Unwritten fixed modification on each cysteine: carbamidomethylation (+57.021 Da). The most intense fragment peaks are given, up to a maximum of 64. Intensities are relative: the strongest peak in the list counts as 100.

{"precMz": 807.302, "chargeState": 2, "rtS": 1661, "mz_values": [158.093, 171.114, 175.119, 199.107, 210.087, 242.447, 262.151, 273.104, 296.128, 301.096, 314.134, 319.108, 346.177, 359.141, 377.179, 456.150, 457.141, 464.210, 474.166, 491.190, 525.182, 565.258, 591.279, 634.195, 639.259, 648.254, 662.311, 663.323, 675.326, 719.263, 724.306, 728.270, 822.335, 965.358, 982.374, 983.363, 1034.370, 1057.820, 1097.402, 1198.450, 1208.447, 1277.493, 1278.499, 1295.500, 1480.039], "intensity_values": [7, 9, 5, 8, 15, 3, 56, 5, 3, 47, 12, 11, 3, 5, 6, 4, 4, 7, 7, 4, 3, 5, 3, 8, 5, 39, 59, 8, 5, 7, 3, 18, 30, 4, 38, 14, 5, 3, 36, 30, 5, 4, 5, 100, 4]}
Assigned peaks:
m/z 175.12: y1
m/z 262.15: y2
m/z 377.18: y3
m/z 464.21: y4
m/z 565.26: y5
m/z 662.31: y6
m/z 822.34: y7
m/z 982.37: y8
m/z 1097.40: y9
m/z 1198.45: y10
m/z 1295.50: y11
m/z 648.25: y11^2+
m/z 728.27: y12^2+
m/z 319.11: b3
m/z 158.09: y1-NH3
m/z 1277.49: y11-H2O
m/z 719.26: y12-H2O^2+
m/z 301.10: b3-H2O
m/z 171.11: int PT-CO
m/z 199.11: int PT
m/z 314.13: int PTD
m/z 359.14: int CPT
m/z 474.17: int CPTD
m/z 634.20: int PTDCC
m/z 1278.50: y11-H2O M+1
Match: ASCPTDCCPTSDSR
Match confidence: 99%
Alternative assignments: none
Formula: C59H96N20O27S3
Bond coverage: 12 of 13
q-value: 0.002
Measured neutral mass: 1612.589 Da
Residues the ladder does not order: A1-S2

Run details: Derived from Bombyx mori. Sample details: material: whole animal; time: egg, freshly laid (white); stage: egg. enzyme=trypsin. Mass spectrometer: Orbitrap Exploris 480. Fragmentation method: HCD.